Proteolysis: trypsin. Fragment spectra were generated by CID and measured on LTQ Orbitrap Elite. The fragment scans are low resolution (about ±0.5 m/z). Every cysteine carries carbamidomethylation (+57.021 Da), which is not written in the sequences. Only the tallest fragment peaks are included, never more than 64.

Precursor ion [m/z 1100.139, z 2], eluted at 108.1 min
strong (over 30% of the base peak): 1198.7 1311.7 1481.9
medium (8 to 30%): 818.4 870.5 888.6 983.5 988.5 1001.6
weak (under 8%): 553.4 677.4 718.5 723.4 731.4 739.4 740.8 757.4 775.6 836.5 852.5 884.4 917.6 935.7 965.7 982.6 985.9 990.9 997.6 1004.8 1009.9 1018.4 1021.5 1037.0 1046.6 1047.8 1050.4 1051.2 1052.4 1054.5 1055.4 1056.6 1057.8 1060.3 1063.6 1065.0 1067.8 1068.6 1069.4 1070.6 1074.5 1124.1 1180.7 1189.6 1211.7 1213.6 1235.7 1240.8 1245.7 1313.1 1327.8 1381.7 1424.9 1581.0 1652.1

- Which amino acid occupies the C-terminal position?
  L/I = leucine or isoleucine.

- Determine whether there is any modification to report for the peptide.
  No modifications to list.

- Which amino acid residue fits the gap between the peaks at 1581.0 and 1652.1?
  The residue mass of alanine (A) is 71.0, which matches the gap of 71.1.

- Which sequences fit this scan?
  FSVLTAVGLLPIAVSGADIDKL
Probability correct: 0.99

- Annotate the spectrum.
  731.4: y7
818.4: y8
917.6: y9
988.5: y10
1198.7: y12
1311.7: y13
1424.9: y14
1481.9: y15
1581.0: y16
1652.1: y17
718.5: b7
888.6: b9
1001.6: b10
1211.7: b12
1180.7: y12-H2O
757.4: b8-H2O
870.5: b9-H2O
983.5: b10-H2O

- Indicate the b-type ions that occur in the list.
  b7, b9, b10 and b12.

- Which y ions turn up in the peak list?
  y7, y8, y9, y10, y12, y13, y14, y15, y16 and y17.